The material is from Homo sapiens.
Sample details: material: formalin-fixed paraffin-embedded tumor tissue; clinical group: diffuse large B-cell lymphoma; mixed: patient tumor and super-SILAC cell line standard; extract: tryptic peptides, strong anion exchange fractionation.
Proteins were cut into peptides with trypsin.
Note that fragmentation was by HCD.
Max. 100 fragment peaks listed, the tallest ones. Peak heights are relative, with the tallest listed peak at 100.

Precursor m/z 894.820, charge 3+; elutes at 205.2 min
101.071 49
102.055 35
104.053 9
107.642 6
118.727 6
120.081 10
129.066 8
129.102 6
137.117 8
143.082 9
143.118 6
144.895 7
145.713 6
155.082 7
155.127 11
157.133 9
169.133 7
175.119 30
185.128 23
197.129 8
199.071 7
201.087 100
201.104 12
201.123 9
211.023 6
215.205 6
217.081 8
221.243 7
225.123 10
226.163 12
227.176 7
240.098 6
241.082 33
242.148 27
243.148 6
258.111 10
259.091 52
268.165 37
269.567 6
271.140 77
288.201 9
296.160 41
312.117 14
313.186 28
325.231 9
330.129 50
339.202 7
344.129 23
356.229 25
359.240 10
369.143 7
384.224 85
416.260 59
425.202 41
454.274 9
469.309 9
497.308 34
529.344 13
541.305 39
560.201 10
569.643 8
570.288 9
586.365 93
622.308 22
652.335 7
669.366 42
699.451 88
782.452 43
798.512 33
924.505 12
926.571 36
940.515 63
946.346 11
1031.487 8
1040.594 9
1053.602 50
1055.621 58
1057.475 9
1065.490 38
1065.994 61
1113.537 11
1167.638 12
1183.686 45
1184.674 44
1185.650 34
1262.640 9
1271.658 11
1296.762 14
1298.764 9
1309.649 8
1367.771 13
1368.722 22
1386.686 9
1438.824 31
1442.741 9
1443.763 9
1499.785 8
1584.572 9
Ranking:
* AAQLIGTC(cam)SQNVAAIQEQVLGLGALR isolated at M+1	90%
Formula: C114H197N35O37S; Source protein: Hsp70-binding protein 1 (HSPBP1, Q9NZL4); Position in protein: 165-190; Organism: Homo sapiens; Precursor neutral mass: 2681.438 Da (M+1 peak)
Peak annotations: 101.071 immonium Q; 102.055 immonium E; 143.082 b2; 175.119 y1; 242.148 int. VAA; 243.148 a3; 271.140 b3; 288.201 y2; 313.186 int. AQL; 356.229 a4; 359.240 y3; 384.224 b4; 416.260 y4; 497.308 b5; 529.344 y5; 586.365 y6; 699.451 y7; 798.512 y8; 926.571 y9; 1055.621 y10; 1183.686 y11; 1296.762 y12; 1438.824 y14